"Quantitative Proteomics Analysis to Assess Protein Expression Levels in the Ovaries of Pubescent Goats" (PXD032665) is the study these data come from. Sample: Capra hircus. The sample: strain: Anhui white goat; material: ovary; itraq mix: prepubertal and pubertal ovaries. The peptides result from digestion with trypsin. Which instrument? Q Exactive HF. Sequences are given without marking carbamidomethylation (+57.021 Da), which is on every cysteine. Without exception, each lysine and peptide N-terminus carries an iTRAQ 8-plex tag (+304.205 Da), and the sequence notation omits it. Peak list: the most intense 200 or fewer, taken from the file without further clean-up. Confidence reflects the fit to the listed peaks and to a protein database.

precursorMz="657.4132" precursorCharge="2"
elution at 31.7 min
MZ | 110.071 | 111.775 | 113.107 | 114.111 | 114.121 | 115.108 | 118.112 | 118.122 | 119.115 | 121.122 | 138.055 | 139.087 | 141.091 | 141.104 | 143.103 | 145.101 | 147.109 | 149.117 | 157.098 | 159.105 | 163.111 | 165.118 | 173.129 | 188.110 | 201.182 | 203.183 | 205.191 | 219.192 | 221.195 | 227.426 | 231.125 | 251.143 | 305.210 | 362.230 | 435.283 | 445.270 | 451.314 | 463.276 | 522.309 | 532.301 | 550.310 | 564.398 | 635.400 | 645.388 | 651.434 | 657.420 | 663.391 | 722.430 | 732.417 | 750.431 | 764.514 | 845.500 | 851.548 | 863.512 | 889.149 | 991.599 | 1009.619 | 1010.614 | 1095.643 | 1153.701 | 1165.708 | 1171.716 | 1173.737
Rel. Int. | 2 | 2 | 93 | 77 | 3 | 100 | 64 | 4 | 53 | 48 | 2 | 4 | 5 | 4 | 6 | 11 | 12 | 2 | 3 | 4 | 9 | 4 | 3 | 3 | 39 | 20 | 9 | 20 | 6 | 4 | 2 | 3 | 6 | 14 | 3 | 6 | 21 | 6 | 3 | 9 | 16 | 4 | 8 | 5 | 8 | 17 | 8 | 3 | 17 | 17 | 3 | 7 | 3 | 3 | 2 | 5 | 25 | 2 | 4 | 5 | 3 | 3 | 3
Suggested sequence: GTSLSIK (99%)
Mods: only the fixed ones; Formula: C44[13C]14H104N14[15N]2O17; Calculated mass: 1312.8176 Da; Explained intensity: 71%; Bond coverage: 6 of 6; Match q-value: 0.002; Order taken from the database: none
Peak labels: reporter ion at 113.107, reporter ion at 114.111, reporter ion at 114.121, reporter ion at 115.108, reporter ion at 118.112, reporter ion at 118.122, reporter ion at 119.115, reporter ion at 121.122, whole tag at 305.210, b1 at 362.230, a2 at 435.283, b2-H2O at 445.270, y1 at 451.314, b2 at 463.276, a3 at 522.309, b3-H2O at 532.301, b3 at 550.310, y2 at 564.398, a4 at 635.400, b4-H2O at 645.388, y3 at 651.434, b4 at 663.391, a5 at 722.430, b5-H2O at 732.417, b5 at 750.431, y4 at 764.514, b6-H2O at 845.500, y5 at 851.548, b6 at 863.512